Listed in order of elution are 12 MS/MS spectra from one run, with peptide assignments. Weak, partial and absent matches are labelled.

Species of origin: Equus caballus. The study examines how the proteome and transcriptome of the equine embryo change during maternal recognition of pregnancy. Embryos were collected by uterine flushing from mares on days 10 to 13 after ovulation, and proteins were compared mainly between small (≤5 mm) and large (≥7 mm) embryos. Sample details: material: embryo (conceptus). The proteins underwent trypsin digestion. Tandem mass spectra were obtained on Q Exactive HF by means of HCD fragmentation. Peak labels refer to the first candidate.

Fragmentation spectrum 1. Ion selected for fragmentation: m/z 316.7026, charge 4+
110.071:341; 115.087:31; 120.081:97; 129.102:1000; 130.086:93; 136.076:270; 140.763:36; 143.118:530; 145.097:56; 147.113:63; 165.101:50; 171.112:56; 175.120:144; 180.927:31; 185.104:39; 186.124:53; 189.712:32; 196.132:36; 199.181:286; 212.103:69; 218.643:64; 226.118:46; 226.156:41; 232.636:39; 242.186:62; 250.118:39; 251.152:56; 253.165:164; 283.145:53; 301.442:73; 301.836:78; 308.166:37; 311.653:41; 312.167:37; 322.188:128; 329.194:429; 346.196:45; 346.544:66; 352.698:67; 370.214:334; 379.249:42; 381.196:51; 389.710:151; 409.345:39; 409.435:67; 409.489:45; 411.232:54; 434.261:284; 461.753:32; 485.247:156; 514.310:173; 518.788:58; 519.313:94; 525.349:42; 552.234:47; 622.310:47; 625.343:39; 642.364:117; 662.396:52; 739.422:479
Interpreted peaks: none
Match: no confident match
Precursor neutral mass: 1262.781 Da

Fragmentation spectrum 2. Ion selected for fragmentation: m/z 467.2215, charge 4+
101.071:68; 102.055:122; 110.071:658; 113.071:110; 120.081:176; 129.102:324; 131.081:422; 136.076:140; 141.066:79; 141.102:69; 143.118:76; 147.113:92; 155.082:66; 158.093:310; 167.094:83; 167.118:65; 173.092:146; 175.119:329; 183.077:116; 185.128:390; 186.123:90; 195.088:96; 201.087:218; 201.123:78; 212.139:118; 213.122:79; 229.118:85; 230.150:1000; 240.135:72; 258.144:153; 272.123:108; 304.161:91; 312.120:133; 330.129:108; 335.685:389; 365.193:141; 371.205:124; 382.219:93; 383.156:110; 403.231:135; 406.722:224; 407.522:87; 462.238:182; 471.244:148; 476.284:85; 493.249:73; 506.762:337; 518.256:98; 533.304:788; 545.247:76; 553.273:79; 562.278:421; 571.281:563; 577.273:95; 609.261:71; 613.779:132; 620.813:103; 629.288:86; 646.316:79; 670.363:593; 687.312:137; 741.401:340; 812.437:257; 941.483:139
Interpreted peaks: imm(Q) (101.071), imm(E) (102.055), imm(H) (110.071), imm(F) (120.081), y1-NH3 (158.093), a2 (167.094), y1 (175.119), b2 (195.088), y2 (304.161), b4 (365.193), y3 (403.231), b10^3 (407.522), b5 (493.249), y4 (518.256), y8^2 (545.247), b9^2 (553.273), y9^2 (613.779), y5-NH3 (629.288), y5 (646.316), y10^2 (687.312)
Match: HGGLQFHRD[Carbamidomethyl]DQDVER
Conf.: 0.45
Alternatives: HGGLQFHRDD[Carbamidomethyl]QDVER (prob. 0.20); HGGLQFH[Carbamidomethyl]RDDQDVER (prob. 0.10)
Same sequence; the site is what is uncertain.
Precursor neutral mass: 1864.857 Da

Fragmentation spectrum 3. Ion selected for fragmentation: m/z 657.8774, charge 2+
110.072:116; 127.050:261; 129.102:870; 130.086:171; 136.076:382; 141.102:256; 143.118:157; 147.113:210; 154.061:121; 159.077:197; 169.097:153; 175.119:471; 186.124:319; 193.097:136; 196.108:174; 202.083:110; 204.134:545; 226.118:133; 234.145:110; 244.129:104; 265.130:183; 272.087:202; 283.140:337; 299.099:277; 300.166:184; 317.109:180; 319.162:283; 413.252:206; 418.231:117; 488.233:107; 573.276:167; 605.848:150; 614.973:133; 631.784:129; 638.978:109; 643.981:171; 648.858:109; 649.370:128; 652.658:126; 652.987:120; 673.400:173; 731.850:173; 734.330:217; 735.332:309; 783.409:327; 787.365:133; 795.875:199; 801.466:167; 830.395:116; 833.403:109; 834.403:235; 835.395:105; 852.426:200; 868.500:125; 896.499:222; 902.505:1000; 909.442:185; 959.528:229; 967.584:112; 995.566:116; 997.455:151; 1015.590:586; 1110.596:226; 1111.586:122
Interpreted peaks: y1 (175.119), b2-NH3 (283.140), b2 (300.166), b3 (413.252), precursor-NH3^2 (649.370), y6 (673.400), y7 (801.466), y8 (902.505), y9 (1015.590)
Match: [Carbamidomethyl]-NKITQSNAILR
Conf.: 0.45
Alternatives: NK[Carbamidomethyl]ITQSNAILR (prob. 0.25)
Same sequence; the site is what is uncertain.
Precursor neutral mass: 1313.740 Da

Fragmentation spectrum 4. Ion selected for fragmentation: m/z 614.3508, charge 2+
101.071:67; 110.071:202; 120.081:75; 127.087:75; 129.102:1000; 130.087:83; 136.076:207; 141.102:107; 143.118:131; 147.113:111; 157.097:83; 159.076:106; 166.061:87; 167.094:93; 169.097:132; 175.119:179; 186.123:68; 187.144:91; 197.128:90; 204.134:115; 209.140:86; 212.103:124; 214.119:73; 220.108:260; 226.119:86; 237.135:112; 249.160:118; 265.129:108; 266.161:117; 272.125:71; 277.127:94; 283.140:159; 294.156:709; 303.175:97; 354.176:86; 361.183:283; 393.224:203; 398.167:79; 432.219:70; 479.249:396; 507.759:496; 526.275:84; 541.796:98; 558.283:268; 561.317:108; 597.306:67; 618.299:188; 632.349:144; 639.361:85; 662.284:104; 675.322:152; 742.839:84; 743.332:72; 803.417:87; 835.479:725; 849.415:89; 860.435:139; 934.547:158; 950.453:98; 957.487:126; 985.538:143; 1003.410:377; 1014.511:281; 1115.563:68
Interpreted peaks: imm(H) (110.071), a1 (129.102), y1-NH3 (130.087), y1 (147.113), b1 (157.097), y2-H2O (186.123), y2 (204.134), a2 (266.161), b2 (294.156), b3 (393.224), y6 (526.275), internal PVIGGH (561.317), y7 (639.361), y9 (835.479), y10 (934.547)
Match: [Carbamidomethyl]-VHVPVIGGHAGK
Conf.: 0.60
Alternatives: VH[Carbamidomethyl]VPVIGGHAGK (prob. 0.30)
Same sequence; the site is what is uncertain.
Precursor neutral mass: 1226.687 Da

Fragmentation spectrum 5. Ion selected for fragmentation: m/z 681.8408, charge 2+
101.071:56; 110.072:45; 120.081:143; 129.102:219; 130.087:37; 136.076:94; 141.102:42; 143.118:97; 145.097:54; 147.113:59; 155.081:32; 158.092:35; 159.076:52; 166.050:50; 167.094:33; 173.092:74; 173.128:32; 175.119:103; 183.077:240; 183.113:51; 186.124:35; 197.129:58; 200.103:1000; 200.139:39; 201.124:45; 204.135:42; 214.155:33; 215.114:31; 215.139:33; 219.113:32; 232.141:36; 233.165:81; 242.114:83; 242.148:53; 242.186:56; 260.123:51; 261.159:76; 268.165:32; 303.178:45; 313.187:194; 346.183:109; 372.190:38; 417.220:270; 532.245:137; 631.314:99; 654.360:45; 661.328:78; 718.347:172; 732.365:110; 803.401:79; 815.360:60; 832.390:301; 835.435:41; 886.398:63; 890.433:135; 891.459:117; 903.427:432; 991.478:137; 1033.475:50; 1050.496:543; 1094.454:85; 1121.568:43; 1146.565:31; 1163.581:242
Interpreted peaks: none
Match: no confident match
Precursor neutral mass: 1361.667 Da

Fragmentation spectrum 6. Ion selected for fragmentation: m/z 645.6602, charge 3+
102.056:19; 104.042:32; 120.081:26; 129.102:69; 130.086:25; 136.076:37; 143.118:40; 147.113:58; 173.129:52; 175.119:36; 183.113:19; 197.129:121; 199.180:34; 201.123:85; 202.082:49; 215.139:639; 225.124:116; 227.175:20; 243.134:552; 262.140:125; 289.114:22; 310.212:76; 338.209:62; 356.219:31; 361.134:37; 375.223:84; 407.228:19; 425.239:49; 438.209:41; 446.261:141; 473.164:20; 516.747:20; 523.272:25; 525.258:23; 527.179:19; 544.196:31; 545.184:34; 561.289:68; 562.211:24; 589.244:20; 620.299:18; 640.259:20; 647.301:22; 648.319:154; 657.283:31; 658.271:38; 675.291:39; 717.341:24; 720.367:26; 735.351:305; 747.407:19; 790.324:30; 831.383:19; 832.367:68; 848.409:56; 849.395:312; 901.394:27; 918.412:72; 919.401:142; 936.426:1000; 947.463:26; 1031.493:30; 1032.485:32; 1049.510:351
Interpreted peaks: y1 (175.119), b8^2 (438.209), y5 (620.299), y7-NH3 (831.383), y7 (848.409)
Match: THGIH[Carbamidomethyl]ASNIVDLTQTDR
Conf.: 0.15
Alternatives: TH[Carbamidomethyl]GIHASNIVDLTQTDR (prob. 0.15); [Carbamidomethyl]-THGIHASNIVDLTQTDR (prob. 0.10)
Same sequence; the site is what is uncertain.
Precursor neutral mass: 1933.959 Da

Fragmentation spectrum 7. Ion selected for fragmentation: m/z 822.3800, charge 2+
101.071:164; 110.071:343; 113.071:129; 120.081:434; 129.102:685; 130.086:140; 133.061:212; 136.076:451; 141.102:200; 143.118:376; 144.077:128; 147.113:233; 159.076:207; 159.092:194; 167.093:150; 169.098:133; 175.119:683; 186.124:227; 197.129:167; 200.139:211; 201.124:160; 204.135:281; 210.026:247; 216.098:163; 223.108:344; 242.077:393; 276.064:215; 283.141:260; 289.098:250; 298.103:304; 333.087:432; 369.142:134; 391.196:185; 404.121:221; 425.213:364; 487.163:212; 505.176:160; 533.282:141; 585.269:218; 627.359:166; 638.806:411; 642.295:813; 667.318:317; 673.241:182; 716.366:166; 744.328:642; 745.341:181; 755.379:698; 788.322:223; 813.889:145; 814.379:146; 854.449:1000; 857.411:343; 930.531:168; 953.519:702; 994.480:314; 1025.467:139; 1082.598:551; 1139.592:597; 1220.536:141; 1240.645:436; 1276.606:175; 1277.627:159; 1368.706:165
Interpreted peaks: imm(H) (110.071), imm(W) (159.092), y1 (175.119), b2 (276.064), internal C[Carbamidomethyl]GA (289.098), b3 (333.087), y3 (391.196), b4 (404.121), b5-H2O (487.163), b5 (505.176), y4 (585.269), y5 (642.295), b6-H2O (673.241), y6 (755.379), y7 (854.449), y8 (953.519), y9 (1139.592), y10 (1240.645), y12 (1368.706)
Match: DC[Carbamidomethyl]GATWVVLGH[Carbamidomethyl]SER
Conf.: 0.70
Alternatives: DC[Carbamidomethyl]GATWVVLGHSE[Carbamidomethyl]R (prob. 0.05)
Same sequence; the site is what is uncertain.
Precursor neutral mass: 1642.745 Da

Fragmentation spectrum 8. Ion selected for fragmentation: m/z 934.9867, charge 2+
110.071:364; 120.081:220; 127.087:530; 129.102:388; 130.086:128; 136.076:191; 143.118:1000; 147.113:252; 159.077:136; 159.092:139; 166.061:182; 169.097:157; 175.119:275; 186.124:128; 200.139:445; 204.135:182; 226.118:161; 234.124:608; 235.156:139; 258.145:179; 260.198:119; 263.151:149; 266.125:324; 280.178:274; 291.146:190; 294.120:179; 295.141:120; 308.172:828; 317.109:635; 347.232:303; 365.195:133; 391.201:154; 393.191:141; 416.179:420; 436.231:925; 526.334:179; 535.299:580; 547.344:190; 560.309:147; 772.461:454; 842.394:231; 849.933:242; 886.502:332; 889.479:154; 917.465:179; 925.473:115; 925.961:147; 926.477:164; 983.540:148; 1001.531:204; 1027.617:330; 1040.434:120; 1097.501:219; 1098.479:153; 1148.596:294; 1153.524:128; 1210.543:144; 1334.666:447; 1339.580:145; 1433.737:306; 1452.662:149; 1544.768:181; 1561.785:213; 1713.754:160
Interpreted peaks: imm(H) (110.071), imm(F) (120.081), y1-H2O (129.102), y1-NH3 (130.086), a1 (143.118), y1 (147.113), imm(W) (159.092), internal PQ (226.118), y2 (260.198), internal HQ (266.125), a2 (280.178), b2 (308.172), y3 (347.232), internal HQV (365.195), b3 (436.231), b4 (535.299), y5 (547.344), y7 (772.461), y14^2 (849.933), y8 (886.502), precursor-NH3^2 (926.477), y9 (1001.531), b8 (1097.501), y10 (1148.596), y11 (1334.666), y12 (1433.737), y13-NH3 (1544.768), y13 (1561.785)
Match: [Carbamidomethyl]-IHQVWFDNPQSISLK
Conf.: 0.80
Alternatives: IH[Carbamidomethyl]QVWFDNPQSISLK (prob. 0.05)
Same sequence; the site is what is uncertain.
Precursor neutral mass: 1867.959 Da

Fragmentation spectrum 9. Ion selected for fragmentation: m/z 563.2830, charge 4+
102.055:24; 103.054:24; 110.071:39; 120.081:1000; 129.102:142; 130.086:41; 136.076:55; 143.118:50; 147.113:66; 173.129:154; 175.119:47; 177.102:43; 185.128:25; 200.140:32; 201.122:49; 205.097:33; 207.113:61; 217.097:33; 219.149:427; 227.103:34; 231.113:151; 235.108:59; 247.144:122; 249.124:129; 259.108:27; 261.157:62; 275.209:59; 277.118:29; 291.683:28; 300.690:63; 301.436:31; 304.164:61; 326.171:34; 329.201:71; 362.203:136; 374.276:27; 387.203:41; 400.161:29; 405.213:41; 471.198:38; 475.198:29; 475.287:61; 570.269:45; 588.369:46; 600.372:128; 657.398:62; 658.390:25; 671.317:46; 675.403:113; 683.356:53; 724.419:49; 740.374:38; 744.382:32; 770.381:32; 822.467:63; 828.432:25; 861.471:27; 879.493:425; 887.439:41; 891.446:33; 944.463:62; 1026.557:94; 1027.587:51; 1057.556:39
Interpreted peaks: a1 (102.055), imm(H) (110.071), imm(F) (120.081), y1-H2O (129.102), y1-NH3 (130.086), y1 (147.113), a2 (249.124), b2-H2O (259.108), y2 (275.209), b2 (277.118), y5-H2O^2 (291.683), y5^2 (300.690), internal PEV (326.171), y3 (374.276), internal FDH (400.161), internal FDHA (471.198), y5 (600.372), y13^2 (740.374), y7 (887.439), y8 (944.463), y9 (1057.556)
Match: EFFSLFDHAVLGDD[Carbamidomethyl]PEVKK
Conf.: 0.35
Alternatives: EFFSLFDHAVLGD[Carbamidomethyl]DPEVKK (prob. 0.30); EFFSLFDHAVLGDDPE[Carbamidomethyl]VKK (prob. 0.05)
Same sequence; the site is what is uncertain.
Precursor neutral mass: 2249.103 Da

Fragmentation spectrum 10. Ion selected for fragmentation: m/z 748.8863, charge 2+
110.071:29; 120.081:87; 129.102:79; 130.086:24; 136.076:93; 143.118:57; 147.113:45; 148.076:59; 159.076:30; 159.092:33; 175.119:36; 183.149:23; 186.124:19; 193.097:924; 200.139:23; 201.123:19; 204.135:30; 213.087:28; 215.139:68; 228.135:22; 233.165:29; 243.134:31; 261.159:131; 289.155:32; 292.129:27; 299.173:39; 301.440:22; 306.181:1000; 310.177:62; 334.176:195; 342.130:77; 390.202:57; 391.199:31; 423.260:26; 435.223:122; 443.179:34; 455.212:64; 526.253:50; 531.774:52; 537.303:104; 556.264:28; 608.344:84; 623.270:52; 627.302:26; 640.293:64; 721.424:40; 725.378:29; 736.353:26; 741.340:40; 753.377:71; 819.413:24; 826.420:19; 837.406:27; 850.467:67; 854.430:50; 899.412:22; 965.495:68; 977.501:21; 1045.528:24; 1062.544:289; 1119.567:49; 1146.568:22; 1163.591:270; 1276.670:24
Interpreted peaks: y1-H2O (129.102), y1-NH3 (130.086), imm(Y) (136.076), y1 (147.113), a1 (193.097), internal NL-CO (200.139), internal PD (213.087), internal IT (215.139), internal NL (228.135), internal EL (243.134), internal LAN (299.173), a2 (306.181), y2 (310.177), b2 (334.176), internal PDE (342.130), internal NLY (391.199), y3 (423.260), b3 (435.223), internal TPDE (443.179), internal PDEL (455.212), internal PDELA (526.253), y9^2 (531.774), y4 (537.303), y5 (608.344), internal PDELAN (640.293), y6 (721.424), y7 (850.467), y8 (965.495), y9-NH3 (1045.528), y9 (1062.544), y10-NH3 (1146.568), y10 (1163.591), y11 (1276.670)
Match: [Carbamidomethyl]-YITPDELANLYK
Conf.: 0.85
Bond coverage: 11 of 11
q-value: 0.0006
Precursor neutral mass: 1495.758 Da

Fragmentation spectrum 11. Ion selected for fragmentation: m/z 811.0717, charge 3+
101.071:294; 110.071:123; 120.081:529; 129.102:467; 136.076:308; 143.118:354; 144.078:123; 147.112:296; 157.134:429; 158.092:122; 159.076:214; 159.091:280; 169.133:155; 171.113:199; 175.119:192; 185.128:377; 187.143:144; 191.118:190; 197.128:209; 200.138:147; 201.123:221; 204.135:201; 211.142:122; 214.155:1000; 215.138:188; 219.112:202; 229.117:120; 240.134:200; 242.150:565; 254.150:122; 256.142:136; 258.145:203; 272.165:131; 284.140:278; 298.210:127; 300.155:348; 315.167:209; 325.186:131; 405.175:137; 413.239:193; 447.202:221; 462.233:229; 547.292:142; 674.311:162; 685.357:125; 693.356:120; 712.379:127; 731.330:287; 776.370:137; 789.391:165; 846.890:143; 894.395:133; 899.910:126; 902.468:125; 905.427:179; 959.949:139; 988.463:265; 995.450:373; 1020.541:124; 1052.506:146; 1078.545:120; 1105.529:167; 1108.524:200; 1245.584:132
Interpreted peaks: imm(H) (110.071), y1-H2O (129.102), imm(Y) (136.076), y1 (147.112), a2 (157.134), imm(W) (159.091), b2 (185.128), y2-H2O (258.145), b3 (298.210), internal PWY (447.202), y3 (462.233), y5 (674.311), y6 (731.330), y13^2 (846.890), y7 (894.395), b8 (902.468), y15^2 (988.463), y8 (995.450), b18^2 (1078.545), y9 (1108.524)
Match: ALLSAPWYLNH[Carbamidomethyl]ITYGPDWEK
Conf.: 0.50
Precursor neutral mass: 2430.193 Da

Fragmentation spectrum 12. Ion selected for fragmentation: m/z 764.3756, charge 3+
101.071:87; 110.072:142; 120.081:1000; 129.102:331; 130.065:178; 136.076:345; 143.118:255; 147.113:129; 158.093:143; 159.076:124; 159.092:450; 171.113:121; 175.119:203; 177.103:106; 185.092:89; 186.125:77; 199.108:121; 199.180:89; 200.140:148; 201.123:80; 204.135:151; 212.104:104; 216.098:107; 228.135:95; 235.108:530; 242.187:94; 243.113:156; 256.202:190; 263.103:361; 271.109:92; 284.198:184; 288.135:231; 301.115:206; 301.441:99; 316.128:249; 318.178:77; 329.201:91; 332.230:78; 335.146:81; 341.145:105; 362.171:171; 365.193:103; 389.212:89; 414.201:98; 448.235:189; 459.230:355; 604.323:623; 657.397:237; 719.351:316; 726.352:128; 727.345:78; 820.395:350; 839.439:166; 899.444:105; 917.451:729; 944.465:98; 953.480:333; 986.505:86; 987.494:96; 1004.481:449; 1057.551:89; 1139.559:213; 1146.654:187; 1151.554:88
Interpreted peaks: imm(Q) (101.071), imm(H) (110.072), imm(F) (120.081), y1-NH3 (158.093), imm(W) (159.092), internal PT-CO (171.113), y1 (175.119), internal SP (185.092), internal PT (199.108), internal VQ-CO (200.140), internal VQ (228.135), a2 (235.108), b2 (263.103), y2 (335.146), b3 (362.171), internal VQH (365.193), y3 (448.235), y8^2 (459.230), y5 (604.323), y6 (719.351), b6 (726.352), b12-NH3^2 (727.345), y7 (820.395), b7 (839.439), y8-H2O (899.444), y8 (917.451), b8 (953.480), y9 (1004.481), b9 (1139.559), y10 (1151.554)
Match: DFVVQHLNWFSPTDGVIC[Carbamidomethyl]R picked at isotope +1
Conf.: 0.99
Bond coverage: 14 of 18
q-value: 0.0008
Precursor neutral mass: 2290.105 Da (M+1 peak)